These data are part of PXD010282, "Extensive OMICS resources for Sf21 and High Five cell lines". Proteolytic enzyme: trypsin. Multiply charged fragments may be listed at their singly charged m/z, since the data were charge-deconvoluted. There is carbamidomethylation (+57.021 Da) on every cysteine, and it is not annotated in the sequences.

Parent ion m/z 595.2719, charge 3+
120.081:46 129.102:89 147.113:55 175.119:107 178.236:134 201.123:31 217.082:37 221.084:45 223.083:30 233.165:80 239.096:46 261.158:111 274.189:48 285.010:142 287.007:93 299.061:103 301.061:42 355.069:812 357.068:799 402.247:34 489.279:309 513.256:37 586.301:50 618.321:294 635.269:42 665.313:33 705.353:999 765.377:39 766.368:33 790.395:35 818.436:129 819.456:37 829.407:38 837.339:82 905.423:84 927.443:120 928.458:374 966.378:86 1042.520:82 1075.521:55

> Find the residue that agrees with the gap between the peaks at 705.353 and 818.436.
The gap equals 113.083 and corresponds to leucine or isoleucine (L/I), which has a residue mass of 113.084.

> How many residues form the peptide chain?
Number of residues: 16.

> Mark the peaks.
y1 +R at 175.119, y2 +V at 274.189, y3 +Q at 402.247, y4 +S at 489.279, y5 +E at 618.321, y6 +S at 705.353, y7 +L at 818.436, b2 +LS at 201.123, b6 at 635.269, b8 +SD at 837.339, b9 +E at 966.378

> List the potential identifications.
  LSEM[Oxidation]SASDELSESQVR 0.99

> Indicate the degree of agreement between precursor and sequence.
By calculation the m/z is 595.2720, which means an error of -0.2 ppm.

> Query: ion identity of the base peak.
The m/z 705.353 peak is y6, meaning the last 6 residues (SESQVR), charge 1+.

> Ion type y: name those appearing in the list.
y1, y2, y3, y4, y5, y6 and y7.

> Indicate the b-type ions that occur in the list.
b2, b6, b8 and b9.